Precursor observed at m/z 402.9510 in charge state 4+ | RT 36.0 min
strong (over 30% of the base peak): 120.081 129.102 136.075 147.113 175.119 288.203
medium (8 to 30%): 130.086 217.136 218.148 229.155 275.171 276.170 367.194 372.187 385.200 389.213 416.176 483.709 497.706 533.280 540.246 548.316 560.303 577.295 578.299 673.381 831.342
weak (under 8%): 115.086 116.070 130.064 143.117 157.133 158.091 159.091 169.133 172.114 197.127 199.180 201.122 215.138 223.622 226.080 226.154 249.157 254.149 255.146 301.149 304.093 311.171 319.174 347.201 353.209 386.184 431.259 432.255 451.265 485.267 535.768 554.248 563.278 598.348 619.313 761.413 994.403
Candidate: FKDMGDHYLLNGAK
Certainty: near certain, 99%
Other candidates: n/a
PTMs: none
Molecular formula: C72H109N19O21S
Matched intensity: 50%
Cleavages seen: 8 of 13
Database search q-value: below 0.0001
Protein match: glutaryl-CoA dehydrogenase (ETF) (CJ263_05320, A0A223V3I4)
Neutral mass: 1607.775 Da
Peak annotations:
| m/z | ion |
|---|---|
| 120.08 | Imm-F |
| 129.10 | y1-H2O |
| 130.09 | y1-NH3 |
| 136.08 | Imm-Y |
| 147.11 | y1 |
| 201.12 | y2-NH3 |
| 218.15 | y2 |
| 275.17 | y3 |
| 276.17 | b2 |
| 304.09 | internal DMG |
| 372.19 | y4-NH3 |
| 389.21 | y4 |
| 416.18 | b7++ |
| 485.27 | y5-NH3 |
| 497.71 | b8++ |
| 535.77 | y10-NH3++ |
| 554.25 | b9++ |
| 598.35 | y6-NH3 |
| 761.41 | y7-NH3 |
| 831.34 | b7 |
| 994.40 | b8 |

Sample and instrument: Sampled organism(s): Maribacter sp. MAR_2009_72. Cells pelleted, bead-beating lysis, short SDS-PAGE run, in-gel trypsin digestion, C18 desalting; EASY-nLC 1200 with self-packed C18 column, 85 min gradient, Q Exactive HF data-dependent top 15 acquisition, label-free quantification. Conditions of this sample: strain: MAR_2009_72 (DSM 29384); material: cells; medium: HaHa_100V with 0.3 g/L casamino acids; treatment: galactose; dose: 2 g/L; time: harvest at OD600 0.25. Peptides were generated by digestion with trypsin. Instrument: Q Exactive HF; fragmentation: HCD.